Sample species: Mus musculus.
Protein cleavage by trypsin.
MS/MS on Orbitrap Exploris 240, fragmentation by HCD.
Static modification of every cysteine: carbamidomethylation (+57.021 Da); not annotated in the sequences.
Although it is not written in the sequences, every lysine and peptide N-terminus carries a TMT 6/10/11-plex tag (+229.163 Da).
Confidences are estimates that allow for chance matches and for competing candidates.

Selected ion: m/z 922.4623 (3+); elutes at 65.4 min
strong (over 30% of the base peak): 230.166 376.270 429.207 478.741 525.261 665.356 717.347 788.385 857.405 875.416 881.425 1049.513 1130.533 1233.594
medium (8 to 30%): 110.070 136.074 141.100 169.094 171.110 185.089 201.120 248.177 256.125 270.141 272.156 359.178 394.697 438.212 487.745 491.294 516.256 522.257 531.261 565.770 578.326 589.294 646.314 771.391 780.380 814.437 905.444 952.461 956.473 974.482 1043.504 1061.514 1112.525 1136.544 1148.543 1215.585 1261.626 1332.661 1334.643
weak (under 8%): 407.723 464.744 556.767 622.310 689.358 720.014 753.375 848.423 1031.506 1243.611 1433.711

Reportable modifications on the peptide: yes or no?
No.

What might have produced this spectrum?
TEEGAASVSSLAVTPSPATDSSDK
Conf.: 0.99

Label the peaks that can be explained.
- 141.100: int PA-28
- 169.094: int PA
- 171.110: int AV
- 185.089: int PS
- 201.120: int SL
- 230.166: whole tag
- 256.125: int SPA
- 270.141: int PAT
- 272.156: int SLA
- 376.270: y1
- 491.294: y2
- 516.256: y8-18^2
- 525.261: y8^2
- 578.326: y3
- 589.294: b3
- 646.314: b4
- 665.356: y4
- 689.358: a5
- 717.347: b5
- 780.380: y5
- 788.385: b6
- 857.405: b7-18
- 875.416: b7
- 881.425: y6
- 952.461: y7
- 956.473: b8-18
- 974.482: b8
- 1031.506: y8-18
- 1043.504: b9-18
- 1049.513: y8
- 1061.514: b9
- 1130.533: b10-18
- 1136.544: y9
- 1148.543: b10
- 1215.585: y10-18
- 1233.594: y10
- 1243.611: b11-18
- 1261.626: b11
- 1332.661: b12
- 1334.643: y11
- 1433.711: y12

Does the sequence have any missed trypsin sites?
Zero missed sites.

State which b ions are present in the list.
b3, b4, b5, b6, b7, b8, b9, b10, b11 and b12.

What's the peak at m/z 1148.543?
The signal at m/z 1148.543 corresponds to b10, namely the first 10 residues (TEEGAASVSS), charge 1+.